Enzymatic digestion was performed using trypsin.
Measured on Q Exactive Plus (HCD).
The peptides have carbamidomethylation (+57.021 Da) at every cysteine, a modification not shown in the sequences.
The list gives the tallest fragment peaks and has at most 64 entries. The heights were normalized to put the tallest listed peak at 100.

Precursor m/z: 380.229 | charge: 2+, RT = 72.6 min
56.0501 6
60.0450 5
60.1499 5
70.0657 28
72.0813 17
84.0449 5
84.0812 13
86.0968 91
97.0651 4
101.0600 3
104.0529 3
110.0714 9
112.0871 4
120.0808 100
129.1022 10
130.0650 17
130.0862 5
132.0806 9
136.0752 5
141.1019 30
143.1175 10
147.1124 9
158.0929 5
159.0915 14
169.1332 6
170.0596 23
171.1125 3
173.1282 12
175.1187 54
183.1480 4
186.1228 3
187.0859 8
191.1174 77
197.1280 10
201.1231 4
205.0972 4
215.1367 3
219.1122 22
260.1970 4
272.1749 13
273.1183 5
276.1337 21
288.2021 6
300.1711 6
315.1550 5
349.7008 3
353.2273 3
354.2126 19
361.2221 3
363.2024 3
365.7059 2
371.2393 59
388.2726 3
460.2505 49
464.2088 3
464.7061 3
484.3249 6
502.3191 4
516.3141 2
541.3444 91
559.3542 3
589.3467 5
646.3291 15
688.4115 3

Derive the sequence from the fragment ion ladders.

Precursor m/z 380.229 at 2+ works out to 758.443 Da neutral mass.

y-ion ladder, read starting at the C-terminus, from H2O plus a proton (19.018):
y1 175.1187: +156.1009 = R
y3 371.2393: +196.1206 = a gap, perhaps P + V
y4 484.3249: +113.0856 = L/I
y5 541.3444: +57.0195 = G
y6 688.4115: +147.0671 = F
From the end of the y ladder to the whole peptide (MH+): 71.04 = A

b ladder, read from the N-terminal end, beginning with a proton (1.007):
b2 219.1122: +218.1049 = a gap, perhaps A + F
b3 276.1337: +57.0215 = G

Reading, N- to C-terminus: AFGL<196.1206>R (unresolved stretches are given as masses). I and L are not distinguished.

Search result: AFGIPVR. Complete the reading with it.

Gap 196.1206 -> PV (196.121)
The peptide's calculated mass is 758.444 Da.

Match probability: 98%
Fragment matches:
- y1, 175.1187
- y3, 371.2393
- y4, 484.3249
- y5, 541.3444
- y6, 688.4115
- b2, 219.1122
- b3, 276.1337
- y1-NH3, 158.0929
- y3-H2O, 353.2273
- y3-NH3, 354.2126
- a2, 191.1174
- int GI-CO, 143.1175
- int PV-CO, 169.1332
- int GI, 171.1125
- int PV, 197.1280
- int FG, 205.0972
- imm. P, 70.0657
- imm. V, 72.0813
- imm. L/I, 86.0968
- imm. R-NH3, 112.0871
- imm. F, 120.0808